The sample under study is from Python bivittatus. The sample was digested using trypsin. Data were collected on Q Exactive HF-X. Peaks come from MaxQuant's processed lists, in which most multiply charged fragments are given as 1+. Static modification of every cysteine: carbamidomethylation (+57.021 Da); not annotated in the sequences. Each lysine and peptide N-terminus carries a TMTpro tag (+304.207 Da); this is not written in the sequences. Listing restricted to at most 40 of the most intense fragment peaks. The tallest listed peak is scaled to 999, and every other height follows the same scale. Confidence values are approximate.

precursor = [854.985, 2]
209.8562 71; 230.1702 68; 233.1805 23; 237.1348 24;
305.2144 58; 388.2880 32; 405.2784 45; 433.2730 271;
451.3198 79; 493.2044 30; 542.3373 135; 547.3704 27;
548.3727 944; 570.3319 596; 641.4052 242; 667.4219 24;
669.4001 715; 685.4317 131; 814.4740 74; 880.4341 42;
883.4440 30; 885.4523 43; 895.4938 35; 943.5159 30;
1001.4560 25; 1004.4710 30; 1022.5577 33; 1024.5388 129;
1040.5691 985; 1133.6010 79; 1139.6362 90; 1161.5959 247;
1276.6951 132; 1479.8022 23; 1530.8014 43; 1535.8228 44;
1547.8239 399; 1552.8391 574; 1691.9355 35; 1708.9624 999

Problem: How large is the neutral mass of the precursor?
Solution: The calculation (m/z − 1.00728) × 2 returns 1707.955 Da.

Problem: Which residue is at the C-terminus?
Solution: Lysine, K.

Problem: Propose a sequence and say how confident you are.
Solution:
- QHVPEEHPK	near certain

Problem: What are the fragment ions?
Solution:
precursor	1708.96
y6	1040.57
y2	548.37
b3	669.40
b2	570.33
b1	433.27
b7	1161.60
a3	641.41
a2	542.34
y8	1276.70
y3	685.43
b6	1024.54
y7	1139.64
a7	1133.60
y1	451.32
y4	814.47
whole tag	305.21
a1	405.28
b5	895.49
y6-H2O	1022.56
PEEH internal	493.20
y5	943.52
y3-H2O	667.42
HV internal	237.13